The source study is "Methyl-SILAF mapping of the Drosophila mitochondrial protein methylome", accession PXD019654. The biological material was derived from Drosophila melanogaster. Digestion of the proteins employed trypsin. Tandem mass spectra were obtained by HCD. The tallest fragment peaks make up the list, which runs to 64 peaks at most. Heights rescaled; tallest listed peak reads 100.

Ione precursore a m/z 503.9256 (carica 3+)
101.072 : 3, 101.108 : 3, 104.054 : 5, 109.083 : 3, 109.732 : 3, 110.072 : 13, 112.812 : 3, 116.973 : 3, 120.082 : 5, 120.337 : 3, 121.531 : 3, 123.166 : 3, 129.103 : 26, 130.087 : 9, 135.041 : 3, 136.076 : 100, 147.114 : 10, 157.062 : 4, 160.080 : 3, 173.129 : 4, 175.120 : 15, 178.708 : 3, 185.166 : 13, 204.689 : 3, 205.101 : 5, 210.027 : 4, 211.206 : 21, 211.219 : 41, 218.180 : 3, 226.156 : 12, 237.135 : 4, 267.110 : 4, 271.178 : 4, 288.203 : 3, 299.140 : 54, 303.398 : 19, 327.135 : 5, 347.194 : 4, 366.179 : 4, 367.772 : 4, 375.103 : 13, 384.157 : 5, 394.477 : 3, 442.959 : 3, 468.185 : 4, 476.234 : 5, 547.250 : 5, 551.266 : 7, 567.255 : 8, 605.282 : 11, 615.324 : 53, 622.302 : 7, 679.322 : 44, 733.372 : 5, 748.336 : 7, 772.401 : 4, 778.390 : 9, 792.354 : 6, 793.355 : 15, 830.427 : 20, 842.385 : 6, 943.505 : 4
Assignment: NSEHVIPKEEAEK (90%)
Modifications: none
Molecular formula: C64H104N18O24
Theoretical neutral mass: 1508.7471 Da
Error: +5.2 ppm
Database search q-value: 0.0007
Observed mass: 1508.755 Da
Stretches of unproven order: N1-H4, A11-E12
Explained peaks:
101.108,imm K
110.072,imm H
129.103,y1-18
130.087,y1-17
147.114,y1
347.194,y3
468.185,b4
476.234,y4
567.255,b5
605.282,y5
733.372,y6
830.427,y7
943.505,y8